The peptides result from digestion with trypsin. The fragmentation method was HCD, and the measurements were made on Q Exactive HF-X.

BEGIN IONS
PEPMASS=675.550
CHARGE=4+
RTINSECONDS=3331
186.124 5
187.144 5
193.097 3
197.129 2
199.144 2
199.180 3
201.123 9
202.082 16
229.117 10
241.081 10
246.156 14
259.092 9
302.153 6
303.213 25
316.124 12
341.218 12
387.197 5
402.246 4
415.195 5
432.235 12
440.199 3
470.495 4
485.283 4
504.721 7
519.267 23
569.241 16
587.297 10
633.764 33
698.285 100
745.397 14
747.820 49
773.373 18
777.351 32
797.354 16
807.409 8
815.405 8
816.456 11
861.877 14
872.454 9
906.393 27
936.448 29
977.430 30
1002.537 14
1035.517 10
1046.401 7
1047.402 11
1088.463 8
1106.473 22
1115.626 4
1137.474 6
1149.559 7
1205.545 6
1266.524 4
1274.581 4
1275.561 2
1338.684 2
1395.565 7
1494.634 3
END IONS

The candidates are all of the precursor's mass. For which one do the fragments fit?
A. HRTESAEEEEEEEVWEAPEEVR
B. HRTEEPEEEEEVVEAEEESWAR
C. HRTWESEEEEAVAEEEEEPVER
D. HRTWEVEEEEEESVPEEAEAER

Option B. Looking at matched b and y ions, we get 1 for A, 21 for B, 1 for C and 0 for D.

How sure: very strong
Fragment annotation:
| m/z | ion |
|---|---|
| 246.16 | y2 +AR |
| 432.24 | y3 +W |
| 519.27 | y4 +S |
| 777.35 | y6 +EE |
| 906.39 | y7 +E |
| 977.43 | y8 +A |
| 1106.47 | y9 +E |
| 1205.55 | y10 +V |
| 1088.46 | y18²⁺ |
| 440.20 | b7²⁺ |
| 504.72 | b8²⁺ +E |
| 1137.47 | b9 +E |
| 569.24 | b9²⁺ |
| 1266.52 | b10 +E |
| 633.76 | b10²⁺ |
| 1395.57 | b11 +E |
| 698.29 | b11²⁺ |
| 1494.63 | b12 +V |
| 747.82 | b12²⁺ |
| 797.35 | b13²⁺ +V |
| 861.88 | b14²⁺ +E |
| 199.14 | int VV |
| 201.12 | int EV-CO |
| 229.12 | int EV |
| 241.08 | int EE-H2O |
| 259.09 | int EE |
| 387.20 | int RTE |
Apparently also in the isolation window: SNNVEM(ox)DWVLK, charge 2, m/z 675.82; its peaks: b2 202.08, b3 316.12, b4 415.20, y6 807.41, y7 936.45, y8 1035.52, y9 1149.56